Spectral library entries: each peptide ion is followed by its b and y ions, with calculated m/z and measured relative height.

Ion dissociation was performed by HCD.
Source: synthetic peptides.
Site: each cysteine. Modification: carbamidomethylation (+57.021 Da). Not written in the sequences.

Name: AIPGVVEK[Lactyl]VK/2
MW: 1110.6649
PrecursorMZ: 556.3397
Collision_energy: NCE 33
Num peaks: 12
147.11 13 y1
185.13 5 b2
246.18 2 y2
337.71 1 y5++
387.24 1 y6++
446.30 8 y3
464.28 100 y8++
575.34 15 y4
674.41 29 y5
773.48 16 y6
830.50 47 y7
927.55 29 y8

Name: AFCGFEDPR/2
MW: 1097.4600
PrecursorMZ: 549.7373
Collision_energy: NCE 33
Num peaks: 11
175.12 12 y1
219.11 6 b2
272.17 100 y2
379.14 3 b3
387.20 1 y3
436.16 1 b4
440.68 1 y7++
516.24 2 y4
663.31 3 y5
720.33 17 y6
880.36 16 y7

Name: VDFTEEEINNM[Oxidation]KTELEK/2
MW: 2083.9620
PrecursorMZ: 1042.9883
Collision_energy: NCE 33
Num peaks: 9
147.11 91 y1
215.10 98 b2
276.16 83 y2
362.17 71 b3
389.24 96 y3
518.28 55 y4
747.42 96 y6
1122.55 100 y9
1235.63 71 y10

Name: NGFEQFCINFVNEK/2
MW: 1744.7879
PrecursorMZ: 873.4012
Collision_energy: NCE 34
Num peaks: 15
147.11 44 y1
172.07 68 b2
276.16 10 y2
319.14 100 b3
390.20 78 y3
448.18 15 b4
489.27 41 y4
576.24 4 b5
636.34 27 y5
750.38 58 y6
863.46 24 y7
1023.49 40 y8
1170.56 42 y9
1298.62 9 y10
1427.66 11 y11

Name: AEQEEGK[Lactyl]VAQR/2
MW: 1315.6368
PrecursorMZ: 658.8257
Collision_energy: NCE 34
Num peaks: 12
175.12 57 y1
201.09 26 b2
303.18 21 y2
329.15 7 b3
374.21 54 y3
458.19 6 b4
473.28 36 y4
673.40 6 y5
730.42 79 y6
859.46 65 y7
988.51 100 y8
1116.56 30 y9

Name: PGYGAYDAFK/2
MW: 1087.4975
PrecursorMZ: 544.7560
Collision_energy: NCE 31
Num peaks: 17
147.11 39 y1
155.08 100 b2
294.18 28 y2
318.14 36 b3
365.22 17 y3
375.17 11 b4
446.20 12 b5
467.72 1 y8++
480.25 12 y4
609.27 6 b6
643.31 13 y5
714.35 11 y6
724.29 6 b7
771.37 49 y7
795.33 5 b8
934.43 38 y8
991.45 63 y9

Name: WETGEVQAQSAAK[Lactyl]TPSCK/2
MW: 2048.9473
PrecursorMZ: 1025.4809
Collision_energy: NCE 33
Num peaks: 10
147.11 12 y1
316.13 100 b2
417.18 33 b3
474.20 10 b4
603.24 35 b5
702.31 26 b6
830.37 12 b7
901.41 15 b8
1029.46 7 b9
1633.79 5 y15

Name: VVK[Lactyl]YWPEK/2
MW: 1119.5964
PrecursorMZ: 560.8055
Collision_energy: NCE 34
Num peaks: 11
147.11 27 y1
199.14 10 b2
276.16 23 y2
373.21 100 y3
399.26 17 b3
461.74 6 y6++
511.27 5 y7++
559.29 30 y4
722.35 31 y5
922.47 52 y6
1021.54 11 y7

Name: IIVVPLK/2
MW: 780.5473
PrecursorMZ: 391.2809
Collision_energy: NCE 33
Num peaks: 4
147.11 94 y1
227.18 40 b2
260.20 100 y2
326.24 20 b3

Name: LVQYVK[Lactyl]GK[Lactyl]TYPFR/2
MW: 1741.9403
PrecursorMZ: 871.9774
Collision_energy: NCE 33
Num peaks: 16
175.12 19 y1
213.16 20 b2
322.19 4 y2
341.22 49 b3
419.24 48 y3
504.28 19 b4
570.81 4 y8++
582.30 23 y4
603.35 4 b5
683.35 24 y5
883.47 11 y6
940.49 100 y7
1140.60 93 y8
1239.67 60 y9
1402.74 51 y10
1530.80 16 y11

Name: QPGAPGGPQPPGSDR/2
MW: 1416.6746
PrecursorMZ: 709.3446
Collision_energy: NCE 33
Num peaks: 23
175.12 20 y1
226.12 11 b2
283.14 5 b3
290.15 2 y2
354.18 3 b4
377.18 1 y3
427.21 2 y8++
434.20 4 y4
455.72 2 y9++
531.25 12 y5
532.76 42 y11++
568.28 3 y12++
628.30 64 y6
645.32 3 y14++
662.33 2 b8
756.36 3 y7
853.42 21 y8
910.44 19 y9
967.46 17 y10
1064.51 100 y11
1135.55 5 y12
1192.57 31 y13
1289.62 2 y14

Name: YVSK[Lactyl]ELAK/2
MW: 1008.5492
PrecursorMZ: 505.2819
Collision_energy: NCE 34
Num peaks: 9
147.11 11 y1
218.15 7 y2
263.14 10 b2
331.23 10 y3
374.22 2 y6++
460.28 10 y4
660.39 7 y5
747.42 100 y6
846.49 20 y7

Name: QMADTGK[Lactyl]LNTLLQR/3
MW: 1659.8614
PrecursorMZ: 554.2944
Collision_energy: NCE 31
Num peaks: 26
175.12 40 y1
208.63 3 y3++
260.11 12 b2
265.18 2 y4++
303.18 31 y2
315.70 1 y5++
331.14 9 b3
372.72 1 y6++
402.68 6 b7++
416.26 77 y3
429.26 2 y7++
446.17 8 b4
459.22 1 b8++
529.35 52 y4
547.22 7 b5
557.83 1 y9++
566.77 3 b10++
604.24 22 b6
630.39 59 y5
744.44 100 y6
804.36 17 b7
857.52 44 y7
917.44 4 b8
1031.48 1 b9
1114.66 1 y9
1132.53 1 b10